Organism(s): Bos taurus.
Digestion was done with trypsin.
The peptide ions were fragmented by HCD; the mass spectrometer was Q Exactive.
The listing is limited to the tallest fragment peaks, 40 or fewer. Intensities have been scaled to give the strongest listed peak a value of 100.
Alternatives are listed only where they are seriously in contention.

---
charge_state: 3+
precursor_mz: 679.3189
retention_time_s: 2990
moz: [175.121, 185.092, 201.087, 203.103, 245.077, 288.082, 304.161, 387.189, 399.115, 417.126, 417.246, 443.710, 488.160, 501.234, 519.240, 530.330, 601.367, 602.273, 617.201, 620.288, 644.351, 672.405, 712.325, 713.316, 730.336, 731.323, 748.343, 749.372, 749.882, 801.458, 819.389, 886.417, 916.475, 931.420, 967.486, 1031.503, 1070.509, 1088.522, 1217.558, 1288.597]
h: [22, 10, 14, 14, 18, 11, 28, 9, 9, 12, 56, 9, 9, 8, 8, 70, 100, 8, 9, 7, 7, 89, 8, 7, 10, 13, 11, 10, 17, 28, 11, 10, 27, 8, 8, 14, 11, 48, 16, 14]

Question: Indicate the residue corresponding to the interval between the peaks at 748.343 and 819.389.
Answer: The two peaks differ by 71.046; this matches alanine (A), residue mass 71.037.

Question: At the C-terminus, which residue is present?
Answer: R (arginine).

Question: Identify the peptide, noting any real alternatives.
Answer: {"TTTTNTQAEGDDEAALLER": "confident, 99%"}

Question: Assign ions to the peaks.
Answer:
ion	m/z
y1	175.121
b2-H2O	185.092
int(AE)	201.087
b2	203.103
int(DE)	245.077
int(GDD)	288.082
y2	304.161
b4-H2O	387.189
int(EGDD)	417.126
y3	417.246
b5-H2O	501.234
b5	519.240
y4	530.330
y5	601.367
b6-H2O	602.273
b6	620.288
y6	672.405
b7-H2O	730.336
b7-NH3	731.323
b7	748.343
y7	801.458
b8	819.389
y8	916.475
y9	1031.503
y10-H2O	1070.509
y10	1088.522
y11	1217.558
y12	1288.597

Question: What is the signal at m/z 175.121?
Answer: What appears at m/z 175.121 is y1, namely the last residue (R), charge 1+.